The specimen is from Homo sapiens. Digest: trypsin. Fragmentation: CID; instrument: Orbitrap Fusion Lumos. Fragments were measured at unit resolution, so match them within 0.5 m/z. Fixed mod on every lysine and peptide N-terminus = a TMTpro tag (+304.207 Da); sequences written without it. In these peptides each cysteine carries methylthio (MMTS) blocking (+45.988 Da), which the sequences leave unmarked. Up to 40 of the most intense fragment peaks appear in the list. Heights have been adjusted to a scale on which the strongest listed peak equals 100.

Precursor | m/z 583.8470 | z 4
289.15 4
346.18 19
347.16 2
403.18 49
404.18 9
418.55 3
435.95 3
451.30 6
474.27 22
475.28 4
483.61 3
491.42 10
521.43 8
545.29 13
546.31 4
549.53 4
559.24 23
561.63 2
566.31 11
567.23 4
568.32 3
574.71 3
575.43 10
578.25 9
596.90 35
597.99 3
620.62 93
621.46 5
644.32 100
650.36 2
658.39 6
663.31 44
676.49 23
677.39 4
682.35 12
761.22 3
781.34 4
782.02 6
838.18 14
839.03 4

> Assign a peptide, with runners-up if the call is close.
1. M(+15.99)KDGVPVPLIIAAGGGGR	99%

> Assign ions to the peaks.
403.18 y5
676.49 b7++
474.27 y6
346.18 y4
838.18 b10++
545.29 y7
491.42 y11++
578.25 b5++
404.18 y5 iso1
658.39 y8
546.31 y7 iso1
475.28 y6 iso1
289.15 y3

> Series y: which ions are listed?
y3, y4, y5, y6, y7, y8 and y11.

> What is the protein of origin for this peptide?
ALK tyrosine kinase receptor (ALK, Q9UM73), residues 830 to 847.

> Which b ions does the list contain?
b5, b7 and b10.